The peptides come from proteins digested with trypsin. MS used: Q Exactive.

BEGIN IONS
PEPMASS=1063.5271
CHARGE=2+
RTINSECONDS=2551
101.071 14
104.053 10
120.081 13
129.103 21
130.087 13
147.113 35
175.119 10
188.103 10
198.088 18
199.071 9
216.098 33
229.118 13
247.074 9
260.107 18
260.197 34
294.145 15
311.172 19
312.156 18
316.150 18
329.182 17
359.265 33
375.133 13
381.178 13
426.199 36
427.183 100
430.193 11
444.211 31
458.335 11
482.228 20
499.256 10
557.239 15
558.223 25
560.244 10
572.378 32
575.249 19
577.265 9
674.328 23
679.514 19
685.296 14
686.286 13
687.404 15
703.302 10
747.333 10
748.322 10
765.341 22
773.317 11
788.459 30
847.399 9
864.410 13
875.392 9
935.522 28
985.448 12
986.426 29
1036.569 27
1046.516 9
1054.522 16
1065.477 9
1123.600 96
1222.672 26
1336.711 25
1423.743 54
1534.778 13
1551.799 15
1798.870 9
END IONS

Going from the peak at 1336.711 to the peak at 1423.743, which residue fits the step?
The spacing comes out at 87.032. That corresponds to serine (S), residue mass 87.032.

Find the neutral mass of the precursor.
Evaluating 2 × (m/z − 1.00728) gives 2125.040 Da.

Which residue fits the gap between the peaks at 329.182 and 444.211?
Gap 115.029: aspartate (D), residue mass 115.027.

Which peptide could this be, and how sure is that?
QSLDMQSNVSTFTDNVVIK, firm

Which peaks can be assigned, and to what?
{"101.071": "a1", "104.053": "M immonium", "120.081": "F immonium", "129.103": "y1-18", "130.087": "y1-17", "147.113": "y1", "188.103": "a2", "198.088": "b2-18", "199.071": "b2-17", "216.098": "b2", "229.118": "int. LD", "247.074": "int. DM", "260.107": "int. MQ", "260.197": "y2", "311.172": "b3-18", "312.156": "b3-17", "316.150": "int. SLD", "329.182": "b3", "359.265": "y3", "375.133": "int. DMQ", "426.199": "b4-18", "427.183": "b4-17", "430.193": "int. TDNV", "444.211": "b4", "458.335": "y4", "557.239": "b5-18", "558.223": "b5-17", "572.378": "y5", "575.249": "b5", "685.296": "b6-18", "686.286": "b6-17", "687.404": "y6", "703.302": "b6", "773.317": "b7-17", "788.459": "y7", "935.522": "y8", "985.448": "b9-18", "986.426": "b9-17", "1036.569": "y9", "1054.522": "precursor-18(2+)", "1123.600": "y10", "1222.672": "y11", "1336.711": "y12", "1423.743": "y13", "1534.778": "y14-17", "1551.799": "y14"}

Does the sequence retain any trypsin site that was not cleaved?
Missed cleavages: none.

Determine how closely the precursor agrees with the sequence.
We calculate m/z 1063.5253, so the error is +1.7 ppm.